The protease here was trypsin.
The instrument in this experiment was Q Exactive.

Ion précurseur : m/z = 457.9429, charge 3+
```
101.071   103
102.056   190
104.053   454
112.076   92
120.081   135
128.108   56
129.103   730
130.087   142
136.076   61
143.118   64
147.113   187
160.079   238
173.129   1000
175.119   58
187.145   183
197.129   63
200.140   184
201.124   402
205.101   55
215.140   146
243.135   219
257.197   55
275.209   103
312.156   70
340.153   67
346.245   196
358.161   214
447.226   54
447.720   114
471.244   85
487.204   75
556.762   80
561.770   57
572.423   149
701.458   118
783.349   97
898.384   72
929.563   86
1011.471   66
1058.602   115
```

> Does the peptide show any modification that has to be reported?
No, none to report.

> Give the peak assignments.
y1+ +K (147.113), y2+ +K (275.209), y3+ +A (346.245), y6+ +ELI (701.458), y8+ +DI (929.563), y9+ +E (1058.602), b2+ +IS (201.124), y1-H2O+ (129.103), y1-NH3+ (130.087), y2-H2O+ (257.197), a2+ (173.129), IED-H2O internal (340.153), IED internal (358.161), IEDI internal (471.244), EDIE internal (487.204), immonium E (102.056)

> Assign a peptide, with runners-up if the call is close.
ISIEDIELIAKK - 0.99

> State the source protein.
tyrosine ammonia-lyase (HMPREF9195_00718, A0AA87TFD7, Treponema medium), residues 11 to 22.

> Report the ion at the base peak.
Identity of m/z 173.129: a2+ - the first 2 residues (IS), charge 1+, minus CO.

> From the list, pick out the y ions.
y1, y2, y3, y6, y8 and y9.

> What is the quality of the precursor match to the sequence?
Taking 457.9413 as the calculated m/z, the error equals +3.5 ppm.